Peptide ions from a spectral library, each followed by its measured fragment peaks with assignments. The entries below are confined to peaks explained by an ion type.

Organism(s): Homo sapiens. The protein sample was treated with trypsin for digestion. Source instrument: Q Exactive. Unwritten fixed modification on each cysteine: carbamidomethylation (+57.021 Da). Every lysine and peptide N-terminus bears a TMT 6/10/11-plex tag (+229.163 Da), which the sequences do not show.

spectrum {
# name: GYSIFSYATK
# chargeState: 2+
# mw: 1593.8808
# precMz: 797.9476
230.170=100% tag ion; 537.288=50% b3; 450.255=30% b2; 376.276=29% y1;
287.192=25% b1; 622.378=24% a4; 422.261=23% a2; 650.373=22% b4;
136.076=20% imm(Y); 509.293=18% a3; 259.197=13% a1; 884.476=12% b6;
477.325=11% y2; 120.081=11% imm(F); 548.362=10% y3; 711.428=10% y4;
866.460=7% b6-18; 945.522=5% y6; 632.356=5% b4-18
}
ID confidence: 0.99

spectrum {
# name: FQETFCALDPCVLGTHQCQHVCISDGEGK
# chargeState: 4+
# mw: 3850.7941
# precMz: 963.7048
735.388=100% b4; 619.361=94% y4; 120.081=83% imm(F); 133.043=70% imm(C(cam));
230.170=68% tag ion; 821.424=65% y6; 258.090=65% int PC; 110.072=64% imm(H);
882.457=60% b5; 433.296=59% y2; 634.338=55% b3; 1341.640=54% b9;
1094.533=45% y8; 1113.526=43% b7; 717.376=39% b4-18; 357.159=37% int PCV;
1042.485=34% b6; 230.096=31% int PC-28; 734.388=29% y5; 864.444=27% b5-18;
505.297=24% b2; 376.276=21% y1; 934.510=21% y7; 377.238=20% b1;
1193.606=18% y9; 1226.604=14% b8; 460.186=14% int CALD; 2041.940=14% y16;
232.075=14% int CA; 204.080=13% int CA-28; 373.118=13% int DPC; 854.458=12% a5;
562.341=11% y3; 1014.490=11% a6; 1330.667=11% y10; 1883.879=9% y14;
606.347=9% a3; 266.124=9% int HQ; 300.157=8% int ALD; 185.128=8% int AL;
157.134=8% int AL-28; 470.243=8% int PCVL; 424.194=8% int GTHQ; 2511.168=7% y20
}
ID confidence: 0.99

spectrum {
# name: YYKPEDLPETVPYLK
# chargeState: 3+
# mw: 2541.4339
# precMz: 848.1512
1254.676=100% b6; 230.170=79% tag ion; 749.474=62% y4; 376.276=44% y1;
489.359=24% y2; 1367.757=20% b7; 913.553=19% b3; 652.423=13% y3;
393.233=13% b1; 1593.853=12% b9; 328.150=10% int PET; 227.103=10% int PE;
233.129=10% int PY-28; 702.404=10% y10^2; 570.328=9% b5^2; 1676.892=8% b10-18;
310.140=7% int PET-18; 556.296=7% b2; 261.123=6% int PY; 365.237=6% a1;
199.108=5% int PE-28; 1175.683=4% y8; 885.558=4% a3; 1565.859=4% a9;
1464.813=3% b8; 699.384=3% int KPED; 949.591=3% y6
}
ID confidence: 0.99